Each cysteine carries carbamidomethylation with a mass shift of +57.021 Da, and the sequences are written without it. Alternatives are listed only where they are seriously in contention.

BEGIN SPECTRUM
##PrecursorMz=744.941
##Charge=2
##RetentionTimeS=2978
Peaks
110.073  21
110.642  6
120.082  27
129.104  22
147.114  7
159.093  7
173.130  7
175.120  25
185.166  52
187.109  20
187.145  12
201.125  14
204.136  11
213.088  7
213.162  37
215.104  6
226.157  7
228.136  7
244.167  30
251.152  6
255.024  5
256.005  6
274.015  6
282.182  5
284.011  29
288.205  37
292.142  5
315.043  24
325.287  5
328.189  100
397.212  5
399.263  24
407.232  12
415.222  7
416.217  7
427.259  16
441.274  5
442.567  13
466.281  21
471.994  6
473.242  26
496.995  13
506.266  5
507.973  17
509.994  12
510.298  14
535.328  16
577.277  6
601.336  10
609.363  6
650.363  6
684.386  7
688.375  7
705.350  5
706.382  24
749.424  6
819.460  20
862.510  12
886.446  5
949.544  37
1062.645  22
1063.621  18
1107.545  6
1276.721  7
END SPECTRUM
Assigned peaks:
129.104 y1-H2O
147.114 y1
185.166 a2
213.162 b2
226.157 y2-H2O
244.167 y2
328.189 b3
399.263 a4
407.232 y3
415.222 int. DVIS
427.259 b4
441.274 int. LDVI
506.266 int. VDKY
535.328 y4
609.363 b6-H2O
749.424 y6
862.510 y7
949.544 y8
1276.721 y11
Likeliest peptide: VLDVISLVDKYPK
Match confidence: 99%
PTMs: none | Calculated monoisotopic mass: 1487.8599 Da | Matched intensity: 42% | Bond coverage: 10 of 12 | From protein: Ketohexokinase (KHK, P50053) | Organism: Homo sapiens | Precursor neutral mass: 1487.867 Da | Order not shown by the fragments: V1-L2, V8-D9

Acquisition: The sample analysed here came from Homo sapiens. Frag. method: HCD.